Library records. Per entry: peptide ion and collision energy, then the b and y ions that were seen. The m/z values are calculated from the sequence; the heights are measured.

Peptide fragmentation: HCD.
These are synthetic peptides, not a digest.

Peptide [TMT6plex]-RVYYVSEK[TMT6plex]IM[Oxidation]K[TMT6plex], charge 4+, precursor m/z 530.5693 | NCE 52
mz 193.6393 rel_int 86 id b1++
mz 243.1735 rel_int 18 id b2++
mz 324.7052 rel_int 43 id b3++
mz 376.2757 rel_int 100 id y1+
mz 386.2713 rel_int 80 id b1+
mz 406.2368 rel_int 57 id b4++
mz 455.7710 rel_int 23 id b5++
mz 495.2939 rel_int 14 id b8+++
mz 499.2870 rel_int 32 id b6++
mz 523.3112 rel_int 7 id y2+
mz 563.8083 rel_int 30 id b7++
mz 605.3675 rel_int 5 id y6++
mz 648.4031 rel_int 34 id b3+
mz 742.4373 rel_int 5 id b8++
mz 811.4664 rel_int 39 id b4+
mz 910.5348 rel_int 11 id b5+
mz 997.5668 rel_int 9 id b6+
mz 1126.6094 rel_int 30 id b7+

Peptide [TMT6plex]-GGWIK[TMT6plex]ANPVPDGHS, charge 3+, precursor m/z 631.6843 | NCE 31
mz 243.1088 rel_int 7 id y2+
mz 300.1302 rel_int 12 id y3+
mz 415.1572 rel_int 1 id y4+
mz 500.8208 rel_int 6 id b5++
mz 512.2100 rel_int 37 id y5+
mz 530.2924 rel_int 2 id b3+
mz 536.3394 rel_int 7 id b6++
mz 593.3608 rel_int 45 id b7++
mz 641.8873 rel_int 16 id b8++
mz 643.3765 rel_int 1 id b4+
mz 691.4214 rel_int 100 id b9++
mz 708.3311 rel_int 4 id y7+
mz 797.4613 rel_int 22 id b11++
mz 825.9720 rel_int 19 id b12++

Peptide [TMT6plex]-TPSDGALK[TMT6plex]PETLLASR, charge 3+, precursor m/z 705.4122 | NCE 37
mz 175.1190 rel_int 28 id y1+
mz 262.1510 rel_int 4 id y2+
mz 331.2179 rel_int 79 id b1+
mz 333.1881 rel_int 5 id y3+
mz 443.7533 rel_int 1 id y8++
mz 446.2722 rel_int 5 id y4+
mz 515.3027 rel_int 3 id b3+
mz 559.3562 rel_int 4 id y5+
mz 614.8687 rel_int 76 id b8++
mz 622.3822 rel_int 14 id y9++
mz 630.3297 rel_int 54 id b4+
mz 660.4039 rel_int 16 id y6+
mz 663.3951 rel_int 1 id b9++
mz 678.9243 rel_int 9 id y10++
mz 687.3511 rel_int 7 id b5+
mz 714.4428 rel_int 5 id y11++
mz 727.9164 rel_int 12 id b10++
mz 742.9536 rel_int 92 id y12++
mz 758.3882 rel_int 13 id b6+
mz 778.4402 rel_int 15 id b11++
mz 789.4465 rel_int 4 id y7+
mz 800.4670 rel_int 6 id y13++
mz 834.9822 rel_int 21 id b12++
mz 843.9830 rel_int 6 id y14++
mz 871.4723 rel_int 10 id b7+
mz 886.4993 rel_int 74 id y8+
mz 891.5243 rel_int 12 id b13++
mz 892.5094 rel_int 100 id y15++
mz 927.0428 rel_int 7 id b14++
mz 970.5589 rel_int 16 id b15++
mz 1243.7572 rel_int 5 id y9+
mz 1356.8412 rel_int 2 id y10+
mz 1484.8998 rel_int 1 id y12+
mz 1555.8732 rel_int 1 id b11+

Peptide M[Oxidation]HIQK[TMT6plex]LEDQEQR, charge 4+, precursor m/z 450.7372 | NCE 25
mz 175.1190 rel_int 10 id y1+
mz 263.6258 rel_int 7 id b4++
mz 280.6430 rel_int 2 id y4++
mz 285.1016 rel_int 7 id b2+
mz 295.1722 rel_int 10 id b5+++
mz 303.1775 rel_int 22 id y2+
mz 332.8669 rel_int 2 id b6+++
mz 338.1565 rel_int 2 id y5++
mz 375.8811 rel_int 3 id b7+++
mz 398.1856 rel_int 6 id b3+
mz 414.2234 rel_int 5 id b8+++
mz 432.2201 rel_int 25 id y3+
mz 442.2547 rel_int 100 id b5++
mz 498.7967 rel_int 40 id b6++
mz 526.2442 rel_int 2 id b4+
mz 560.2787 rel_int 11 id y4+
mz 563.3181 rel_int 20 id b7++
mz 620.8315 rel_int 15 id b8++
mz 637.8488 rel_int 2 id y8++
mz 675.3057 rel_int 20 id y5+
mz 684.8608 rel_int 5 id b9++
mz 804.3483 rel_int 7 id y6+
mz 917.4323 rel_int 2 id y7+

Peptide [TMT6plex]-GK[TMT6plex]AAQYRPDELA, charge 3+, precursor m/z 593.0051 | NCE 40
mz 203.1390 rel_int 8 id y2+
mz 358.2470 rel_int 18 id b3++
mz 393.7655 rel_int 33 id b4++
mz 457.7948 rel_int 100 id b5++
mz 539.3265 rel_int 38 id b6++
mz 544.2613 rel_int 10 id y5+
mz 700.3624 rel_int 10 id y6+
mz 723.4169 rel_int 13 id b9++
mz 787.9382 rel_int 5 id b10++
mz 991.4843 rel_int 8 id y8+
mz 1062.5215 rel_int 10 id y9+
mz 1133.5586 rel_int 8 id y10+

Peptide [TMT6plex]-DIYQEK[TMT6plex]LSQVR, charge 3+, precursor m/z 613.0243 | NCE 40
mz 175.1190 rel_int 93 id y1+
mz 274.1874 rel_int 7 id y2+
mz 345.1971 rel_int 100 id b1+
mz 402.2459 rel_int 5 id y3+
mz 458.2812 rel_int 64 id b2+
mz 480.3136 rel_int 18 id y6++
mz 489.2780 rel_int 20 id y4+
mz 544.8349 rel_int 7 id y7++
mz 602.3621 rel_int 15 id y5+
mz 608.8642 rel_int 7 id y8++
mz 618.3555 rel_int 49 id b6++
mz 621.3445 rel_int 39 id b3+
mz 674.8975 rel_int 27 id b7++
mz 690.3959 rel_int 20 id y9++
mz 718.4135 rel_int 24 id b8++
mz 746.9379 rel_int 40 id y10++
mz 749.4031 rel_int 17 id b4+
mz 782.4427 rel_int 22 id b9++
mz 831.9770 rel_int 22 id b10++
mz 878.4457 rel_int 20 id b5+
mz 959.6199 rel_int 6 id y6+
mz 1216.7211 rel_int 4 id y8+
mz 1379.7844 rel_int 4 id y9+

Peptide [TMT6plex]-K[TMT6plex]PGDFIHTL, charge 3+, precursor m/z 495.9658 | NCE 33
mz 132.1019 rel_int 3 id y1+
mz 233.1496 rel_int 24 id y2+
mz 294.2177 rel_int 14 id b1++
mz 370.2085 rel_int 8 id y3+
mz 428.7683 rel_int 61 id b4++
mz 502.3025 rel_int 68 id b5++
mz 558.8445 rel_int 100 id b6++
mz 587.4281 rel_int 3 id b1+
mz 627.3740 rel_int 9 id b7++
mz 856.5293 rel_int 1 id b4+
mz 1003.5977 rel_int 3 id b5+
mz 1116.6818 rel_int 3 id b6+